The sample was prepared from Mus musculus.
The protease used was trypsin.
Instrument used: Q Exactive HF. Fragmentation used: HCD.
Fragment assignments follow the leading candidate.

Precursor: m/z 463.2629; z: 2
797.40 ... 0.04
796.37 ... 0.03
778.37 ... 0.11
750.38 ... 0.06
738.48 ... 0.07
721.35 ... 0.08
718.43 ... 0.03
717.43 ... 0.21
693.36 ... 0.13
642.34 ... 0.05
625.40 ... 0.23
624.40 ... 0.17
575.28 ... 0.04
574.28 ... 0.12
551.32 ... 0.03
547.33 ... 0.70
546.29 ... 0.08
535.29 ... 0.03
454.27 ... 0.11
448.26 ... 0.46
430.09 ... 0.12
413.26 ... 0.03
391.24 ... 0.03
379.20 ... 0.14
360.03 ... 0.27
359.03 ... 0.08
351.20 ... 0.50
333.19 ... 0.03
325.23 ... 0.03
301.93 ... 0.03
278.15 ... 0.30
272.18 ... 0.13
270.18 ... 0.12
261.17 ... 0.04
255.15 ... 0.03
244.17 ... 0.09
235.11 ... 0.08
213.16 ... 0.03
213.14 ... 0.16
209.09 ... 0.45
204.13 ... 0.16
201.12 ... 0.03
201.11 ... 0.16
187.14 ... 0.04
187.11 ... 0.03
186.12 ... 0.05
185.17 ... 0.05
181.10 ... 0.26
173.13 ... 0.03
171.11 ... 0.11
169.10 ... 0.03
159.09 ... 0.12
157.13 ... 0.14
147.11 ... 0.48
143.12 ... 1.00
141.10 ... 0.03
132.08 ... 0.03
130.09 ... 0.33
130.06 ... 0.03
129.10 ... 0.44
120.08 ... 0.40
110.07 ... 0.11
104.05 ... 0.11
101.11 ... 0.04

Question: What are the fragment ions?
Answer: 147.11: y1+, 278.15: y2+, 391.24: y3+, 448.26: y4+, 547.33: y5+, 717.43: y7+, 209.09: b2+, 379.20: b4+, 535.29: b6+, 129.10: y1-H2O+, 130.09: y1-NH3+, 181.10: a2+, 351.20: a4+, 270.18: internal-GIV, 101.11: immonium K, 104.05: immonium M

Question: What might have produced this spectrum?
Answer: (pyro)-QPGIVGLMK
Reliability: high, 99%

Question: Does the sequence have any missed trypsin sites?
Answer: Zero missed sites.

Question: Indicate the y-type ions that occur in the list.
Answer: y1, y2, y3, y4, y5 and y7.

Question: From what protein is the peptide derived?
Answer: Thymocyte nuclear protein 1 (Thyn1, Q91YJ3), residues 121 to 129.

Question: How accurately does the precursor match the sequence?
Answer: Compared with the calculated m/z (463.2624), the error amounts to +1.0 ppm.